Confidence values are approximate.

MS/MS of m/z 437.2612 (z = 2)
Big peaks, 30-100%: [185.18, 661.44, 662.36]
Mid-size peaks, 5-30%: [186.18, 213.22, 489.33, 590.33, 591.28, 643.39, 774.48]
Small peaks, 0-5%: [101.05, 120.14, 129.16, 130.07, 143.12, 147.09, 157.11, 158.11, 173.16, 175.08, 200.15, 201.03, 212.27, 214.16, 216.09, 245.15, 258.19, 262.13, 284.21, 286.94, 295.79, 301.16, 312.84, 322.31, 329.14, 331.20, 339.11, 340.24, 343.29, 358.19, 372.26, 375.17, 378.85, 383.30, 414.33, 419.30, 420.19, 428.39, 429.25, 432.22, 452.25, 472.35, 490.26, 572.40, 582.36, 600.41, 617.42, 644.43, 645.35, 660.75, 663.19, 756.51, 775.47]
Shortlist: {"VIATGGISR": 0.99}
PTMs: none | Error: -0.1 ppm | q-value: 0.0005 | Observed mass: 872.508 Da
Peaks accounted for: 175.08 = y1 | 432.22 = y4 | 489.33 = y5 | 590.33 = y6 | 661.44 = y7 | 774.48 = y8 | 213.22 = b2 | 284.21 = b3 | 157.11 = y1-H2O | 643.39 = y7-H2O | 185.18 = a2 | 428.39 = prec-H2O^2 | 490.26 = y5+i | 591.28 = y6+i | 662.36 = y7+i | 775.47 = y8+i

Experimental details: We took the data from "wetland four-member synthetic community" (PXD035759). Recorded for this sample: organism: Ruminiclostridium cellulolyticum + Desulfovibrio vulgaris + Methanospirillum hungatei + Methanosaeta concilii; strain: H10 + Hildenborough + JF-1 + GP6; material: cells (quad-culture cell pellet); medium: modified VM medium with 10 g/L cellulose. Protein cleavage by trypsin. Instrument: LTQ Orbitrap Elite (fragmentation by HCD). MS2 resolution: low (0.5 m/z tolerance).